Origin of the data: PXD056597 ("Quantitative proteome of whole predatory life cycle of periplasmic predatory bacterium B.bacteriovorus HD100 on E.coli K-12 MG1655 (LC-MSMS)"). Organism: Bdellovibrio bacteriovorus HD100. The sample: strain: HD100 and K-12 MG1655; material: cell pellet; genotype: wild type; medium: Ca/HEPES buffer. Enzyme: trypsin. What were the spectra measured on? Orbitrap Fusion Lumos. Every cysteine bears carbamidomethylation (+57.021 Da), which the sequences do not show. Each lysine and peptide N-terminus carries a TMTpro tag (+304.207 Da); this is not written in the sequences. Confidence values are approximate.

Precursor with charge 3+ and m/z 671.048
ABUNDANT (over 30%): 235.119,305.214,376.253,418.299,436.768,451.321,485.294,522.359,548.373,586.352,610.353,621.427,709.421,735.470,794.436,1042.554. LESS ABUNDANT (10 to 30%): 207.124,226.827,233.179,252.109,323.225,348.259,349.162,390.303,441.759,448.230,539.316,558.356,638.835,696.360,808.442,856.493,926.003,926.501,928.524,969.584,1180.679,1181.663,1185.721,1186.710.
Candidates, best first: {"AYAVFADPHNVAK": 0.99}
Share of listed intensity explained: 64% | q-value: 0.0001 | From protein: DNA mismatch repair protein MutL (mutL, Q6MMR0) | Residues: 233-245 | Species: Bdellovibrio bacteriovorus
Matched peaks: 207.124 (internal-PH-CO), 235.119 (internal-PH), 252.109 (internal-HN), 305.214 (whole tag), 348.259 (a1), 349.162 (internal-PHN), 376.253 (b1), 436.768 (y5++), 448.230 (internal-PHNV), 451.321 (y1), 485.294 (y6++), 522.359 (y2), 539.316 (b2), 610.353 (b3), 621.427 (y3), 638.835 (b9++), 709.421 (b4), 735.470 (y4), 856.493 (b5), 969.584 (y6), 1042.554 (b7)